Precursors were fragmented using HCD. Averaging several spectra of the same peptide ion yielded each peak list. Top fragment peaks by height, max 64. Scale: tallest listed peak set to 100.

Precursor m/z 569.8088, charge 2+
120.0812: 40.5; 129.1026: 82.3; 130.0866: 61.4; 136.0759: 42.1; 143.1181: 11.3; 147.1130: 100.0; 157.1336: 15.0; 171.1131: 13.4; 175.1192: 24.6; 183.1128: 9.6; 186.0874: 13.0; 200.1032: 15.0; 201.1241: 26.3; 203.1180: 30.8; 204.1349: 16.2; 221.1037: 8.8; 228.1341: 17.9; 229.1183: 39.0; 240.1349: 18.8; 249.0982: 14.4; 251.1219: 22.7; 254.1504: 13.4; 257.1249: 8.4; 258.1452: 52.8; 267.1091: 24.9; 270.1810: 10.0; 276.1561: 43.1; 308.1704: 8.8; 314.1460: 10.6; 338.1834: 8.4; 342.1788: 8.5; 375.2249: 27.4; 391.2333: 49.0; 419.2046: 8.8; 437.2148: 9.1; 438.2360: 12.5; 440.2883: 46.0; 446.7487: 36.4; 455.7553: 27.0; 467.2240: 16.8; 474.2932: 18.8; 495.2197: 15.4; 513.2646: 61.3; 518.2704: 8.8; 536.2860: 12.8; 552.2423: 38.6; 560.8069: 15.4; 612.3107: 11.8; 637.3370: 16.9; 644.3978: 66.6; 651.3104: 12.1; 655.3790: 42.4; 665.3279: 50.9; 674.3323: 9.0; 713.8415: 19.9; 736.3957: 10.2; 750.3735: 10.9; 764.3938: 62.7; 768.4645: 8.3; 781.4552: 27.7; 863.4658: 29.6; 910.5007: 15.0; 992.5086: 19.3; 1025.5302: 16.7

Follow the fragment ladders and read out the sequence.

From precursor m/z 569.8088 and charge 2+, the neutral mass comes to 1137.603 Da.

y-ion series, C-terminus onward, starting at 19.018 (water plus a proton):
y1 147.1130: +128.0952 = K
y2 276.1561: +129.0431 = E
y3 375.2249: +99.0688 = V
y4 474.2932: +99.0683 = V
y6 644.3978: +170.1046 = tentatively A + V, or G + L/I, order unknown
y7 781.4552: +137.0574 = H
y8 910.5007: +129.0455 = E
y9 1025.5302: +115.0295 = D
Beyond the last y ion, up to the whole peptide (MH+): 113.08 = L/I

In the b series, reading runs from the N-terminus and begins at a proton (1.007):
b2 229.1183: +228.1110 = tentatively D + L/I, or E + V, or M + P, order unknown
b4 495.2197: +266.1014 = tentatively E + H, order unknown
b5 552.2423: +57.0226 = G
b6 665.3279: +113.0856 = L/I
b7 764.3938: +99.0659 = V
b8 863.4658: +99.0720 = V
b9 992.5086: +129.0428 = E
Remaining mass between the last b ion and MH+ - H2O: 128.09 = K

The peptide in the match is LDEHGIVVEK, at 1137.603 Da by calculation. The mass differences alone cannot distinguish L from I.

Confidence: confident
Labelled peaks: 147.1130: y_1; 129.1026: y_1-H2O; 644.3978: y_6; 764.3938: b_7; 130.0866: y_1-NH3; 513.2646: y_9++; 258.1452: y_2-H2O; 665.3279: b_6; 391.2333: y_7++; 276.1561: y_2; 229.1183: b_2; 552.2423: b_5; 446.7487: y_8-H2O++; 863.4658: b_8; 781.4552: y_7; 375.2249: y_3; 455.7553: y_8++; 201.1241: a_2; 267.1091: EH internal; 992.5086: b_9; 474.2932: y_4; 637.3370: a_6; 467.2240: a_4; 1025.5302: y_9; 495.2197: b_4; 560.8069: prec-H2O++; 910.5007: y_8; 249.0982: EH-H2O internal; 171.1131: GI internal; 143.1181: GI-CO internal; 736.3957: a_7; 270.1810: GIV internal; 437.2148: EHGI internal; 308.1704: HGI internal